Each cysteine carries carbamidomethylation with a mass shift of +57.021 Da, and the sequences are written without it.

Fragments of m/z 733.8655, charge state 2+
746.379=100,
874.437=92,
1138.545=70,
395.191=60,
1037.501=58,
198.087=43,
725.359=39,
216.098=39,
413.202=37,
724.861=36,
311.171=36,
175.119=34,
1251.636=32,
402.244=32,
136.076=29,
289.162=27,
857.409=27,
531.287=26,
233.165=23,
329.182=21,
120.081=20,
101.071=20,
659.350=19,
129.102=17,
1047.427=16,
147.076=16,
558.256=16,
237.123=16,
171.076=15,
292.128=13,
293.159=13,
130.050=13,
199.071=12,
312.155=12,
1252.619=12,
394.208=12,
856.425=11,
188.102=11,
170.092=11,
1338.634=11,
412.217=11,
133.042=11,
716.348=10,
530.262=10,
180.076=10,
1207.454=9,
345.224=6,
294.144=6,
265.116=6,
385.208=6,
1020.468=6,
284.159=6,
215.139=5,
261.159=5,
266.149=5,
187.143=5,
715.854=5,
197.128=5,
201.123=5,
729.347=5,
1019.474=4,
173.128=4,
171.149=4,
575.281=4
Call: QSLTYQSQELNR
Assignment confidence: 99%
Close rivals: nothing close
Modified residues: none
Calculated monoisotopic mass: 1465.7161 Da
Error: +0.2 ppm
Residues the ladder does not order: Q1-S2
Peaks accounted for:
175.12 y1
289.16 y2
402.24 y3
531.29 y4
659.35 y5
746.38 y6
874.44 y7
1037.50 y8
1138.55 y9
1251.64 y10
216.10 b2
329.18 b3
729.35 y6-NH3
856.43 y7-H2O
857.41 y7-NH3
1020.47 y8-NH3
198.09 b2-H2O
199.07 b2-NH3
311.17 b3-H2O
312.16 b3-NH3
412.22 b4-H2O
413.20 b4-NH3
575.28 b5-H2O
101.07 a1
188.10 a2
724.86 prec-H2O^2+
725.36 prec-NH3^2+
173.13 int. SL-CO
187.14 int. LT-CO
197.13 int. LT-H2O
201.12 int. SL
215.14 int. LT
237.12 int. TY-CO
265.12 int. TY
292.13 int. YQ
136.08 Y immonium

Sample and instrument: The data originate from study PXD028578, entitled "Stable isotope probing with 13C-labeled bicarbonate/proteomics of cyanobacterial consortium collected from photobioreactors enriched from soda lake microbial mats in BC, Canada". Cell pellets lysed in SDT buffer with bead beating and heating; FASP tryptic digestion; nanoLC on 50 cm PepMap C18 column, 260 min gradient, Q Exactive Plus Orbitrap; 13C/12C of peptides by Calis-p. Sample conditions: organism: cyanobacterial consortium (Candidatus Phormidium alkaliphilum with heterotrophic bacteria); material: cell pellet; treatment: 13C-bicarbonate (2% 13C); setting: stirred photobioreactor, 16:8 h light:dark. Digestion was done with trypsin. Fragment ions were generated by HCD.